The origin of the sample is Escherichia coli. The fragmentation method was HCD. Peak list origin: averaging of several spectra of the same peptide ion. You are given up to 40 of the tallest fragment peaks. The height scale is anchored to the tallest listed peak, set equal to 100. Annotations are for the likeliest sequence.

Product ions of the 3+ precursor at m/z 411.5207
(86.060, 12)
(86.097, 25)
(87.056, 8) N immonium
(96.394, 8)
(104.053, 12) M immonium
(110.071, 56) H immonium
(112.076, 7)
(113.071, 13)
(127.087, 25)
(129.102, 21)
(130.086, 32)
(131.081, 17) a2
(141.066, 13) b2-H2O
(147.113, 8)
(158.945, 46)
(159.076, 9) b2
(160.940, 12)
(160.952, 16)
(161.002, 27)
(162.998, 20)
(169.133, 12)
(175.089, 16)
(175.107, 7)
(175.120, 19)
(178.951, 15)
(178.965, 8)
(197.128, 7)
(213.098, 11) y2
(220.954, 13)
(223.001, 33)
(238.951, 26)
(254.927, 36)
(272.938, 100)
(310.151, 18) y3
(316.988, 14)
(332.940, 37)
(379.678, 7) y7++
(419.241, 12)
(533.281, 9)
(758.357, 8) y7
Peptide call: GTAMNPVDHPHG
Est. probability: 90%
PTMs: none
Formula: C51H77N17O17S
Calculated mass: 1231.5404 Da
Matched intensity: 20%
Bond coverage: 4 of 11
Source protein: Large ribosomal subunit protein uL2 (rplB, P60422)
Protein's organism: Escherichia coli
Stretches of unproven order: G1-T2, A3-N5, P6-H9, H11-G12